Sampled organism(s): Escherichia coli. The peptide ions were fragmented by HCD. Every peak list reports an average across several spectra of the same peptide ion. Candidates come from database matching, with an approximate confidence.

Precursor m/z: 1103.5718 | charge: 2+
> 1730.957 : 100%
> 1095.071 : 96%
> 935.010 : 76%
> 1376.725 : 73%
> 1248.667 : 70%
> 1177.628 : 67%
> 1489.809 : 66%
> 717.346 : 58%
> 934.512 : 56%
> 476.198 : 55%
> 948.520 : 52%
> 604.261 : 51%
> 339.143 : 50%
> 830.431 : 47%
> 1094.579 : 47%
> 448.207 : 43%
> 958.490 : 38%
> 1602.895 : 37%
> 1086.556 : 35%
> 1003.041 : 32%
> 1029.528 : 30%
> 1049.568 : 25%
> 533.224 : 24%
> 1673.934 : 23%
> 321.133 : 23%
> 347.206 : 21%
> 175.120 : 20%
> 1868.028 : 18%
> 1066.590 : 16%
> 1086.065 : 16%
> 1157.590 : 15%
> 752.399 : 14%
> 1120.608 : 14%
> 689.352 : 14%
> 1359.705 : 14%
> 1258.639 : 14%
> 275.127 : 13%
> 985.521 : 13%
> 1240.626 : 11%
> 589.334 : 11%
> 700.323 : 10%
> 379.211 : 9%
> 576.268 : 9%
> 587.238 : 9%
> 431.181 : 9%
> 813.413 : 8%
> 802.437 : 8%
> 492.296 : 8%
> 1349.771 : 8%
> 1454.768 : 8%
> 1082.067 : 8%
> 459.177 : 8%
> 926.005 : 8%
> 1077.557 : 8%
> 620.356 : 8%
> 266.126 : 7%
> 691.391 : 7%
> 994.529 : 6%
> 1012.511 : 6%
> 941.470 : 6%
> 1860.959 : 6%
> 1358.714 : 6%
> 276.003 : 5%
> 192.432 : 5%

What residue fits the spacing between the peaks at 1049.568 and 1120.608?
The difference is 71.040, which corresponds to alanine (A), residue mass 71.037.

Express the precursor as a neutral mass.
Using (m/z − 1.00728) × 2, the mass is 2205.129 Da.

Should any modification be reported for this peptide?
No.

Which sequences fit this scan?
SNHHGALLQAGATPVYLETAR
Estimated probability: 99%

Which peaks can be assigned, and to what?
175.120 y1, 266.126 int. HGA, 275.127 int. HH, 321.133 b3-H2O, 339.143 b3, 347.206 y3, 379.211 int. HGAL, 448.207 a4, 459.177 b4-NH3, 476.198 b4, 533.224 b5, 576.268 a6, 587.238 b6-NH3, 589.334 y5, 604.261 b6, 689.352 a7, 700.323 b7-NH3, 717.346 b7, 752.399 y6, 802.437 a8, 830.431 b8, 926.005 y18-NH3 2+, 934.512 y18 2+, 935.010 y18 2+ isotope, 941.470 b9-NH3, 948.520 y8, 958.490 b9, 994.529 y19-NH3 2+, 1003.041 y19 2+, 1012.511 b10-NH3, 1029.528 b10, 1049.568 y9, 1086.556 b11, 1094.579 prec-H2O 2+, 1095.071 prec-NH3 2+, 1120.608 y10, 1157.590 b12, 1177.628 y11, 1240.626 b13-H2O, 1248.667 y12, 1258.639 b13, 1358.714 y13-H2O, 1359.705 y13-NH3, 1376.725 y13, 1454.768 b15, 1489.809 y14, 1602.895 y15, 1673.934 y16, 1868.028 y18

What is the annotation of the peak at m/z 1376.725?
The annotation at m/z 1376.725 is y13, which stands for the last 13 residues (QAGATPVYLETAR), charge 1+.

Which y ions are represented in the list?
y1, y3, y5, y6, y8, y9, y10, y11, y12, y13, y14, y15, y16, y18 and y19.

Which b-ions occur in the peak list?
b3, b4, b5, b6, b7, b8, b9, b10, b11, b12, b13 and b15.